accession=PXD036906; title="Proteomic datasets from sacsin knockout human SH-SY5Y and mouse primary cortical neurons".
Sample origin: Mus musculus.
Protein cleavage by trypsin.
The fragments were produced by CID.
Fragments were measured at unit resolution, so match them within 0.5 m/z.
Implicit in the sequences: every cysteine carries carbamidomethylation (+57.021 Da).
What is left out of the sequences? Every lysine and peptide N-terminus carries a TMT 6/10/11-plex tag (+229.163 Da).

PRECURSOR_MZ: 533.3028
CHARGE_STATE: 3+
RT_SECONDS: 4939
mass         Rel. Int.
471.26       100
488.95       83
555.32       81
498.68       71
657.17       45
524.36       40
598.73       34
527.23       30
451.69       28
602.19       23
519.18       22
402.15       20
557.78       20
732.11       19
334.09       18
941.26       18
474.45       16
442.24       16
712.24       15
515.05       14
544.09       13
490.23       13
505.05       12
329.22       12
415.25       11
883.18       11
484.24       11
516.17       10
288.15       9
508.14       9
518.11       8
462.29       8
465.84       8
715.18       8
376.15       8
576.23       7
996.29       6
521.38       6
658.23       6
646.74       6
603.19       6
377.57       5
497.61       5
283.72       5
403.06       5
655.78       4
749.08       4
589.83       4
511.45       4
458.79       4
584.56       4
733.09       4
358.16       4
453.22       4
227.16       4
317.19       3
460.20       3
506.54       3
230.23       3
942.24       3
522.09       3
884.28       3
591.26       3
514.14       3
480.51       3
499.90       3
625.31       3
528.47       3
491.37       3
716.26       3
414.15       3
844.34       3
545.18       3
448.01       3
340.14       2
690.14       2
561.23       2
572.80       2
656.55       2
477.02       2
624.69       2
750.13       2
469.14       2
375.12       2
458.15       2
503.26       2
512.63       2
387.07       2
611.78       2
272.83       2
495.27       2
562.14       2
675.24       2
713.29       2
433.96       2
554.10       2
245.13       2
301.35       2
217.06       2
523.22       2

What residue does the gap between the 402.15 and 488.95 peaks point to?
The peaks are 86.80 apart, matching serine (S) with residue mass 87.03.

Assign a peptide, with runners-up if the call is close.
GPCLPELLSNIR, very high, 99%

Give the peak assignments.
y2: 288.15
b4^2: 329.22
y6^2: 358.16
y3: 402.15
y3 iso1: 403.06
b6^2: 442.24
y8-18^2: 462.29
y8^2: 471.26
y4: 488.95
b7^2: 498.68
y9-17^2 or y9-18^2: 519.18
p-18^3: 527.23
b3: 544.09
b3 iso1: 545.18
b8^2: 555.32
b9^2: 598.73
y5: 602.19
y5 iso1: 603.19
b4: 657.17
b4 iso1: 658.23
b11^2: 712.24
y7: 844.34
b6: 883.18
b6 iso1: 884.28
y8: 941.26
y8 iso1: 942.24
b7: 996.29

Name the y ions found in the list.
y2, y3, y4, y5, y6, y7 and y8.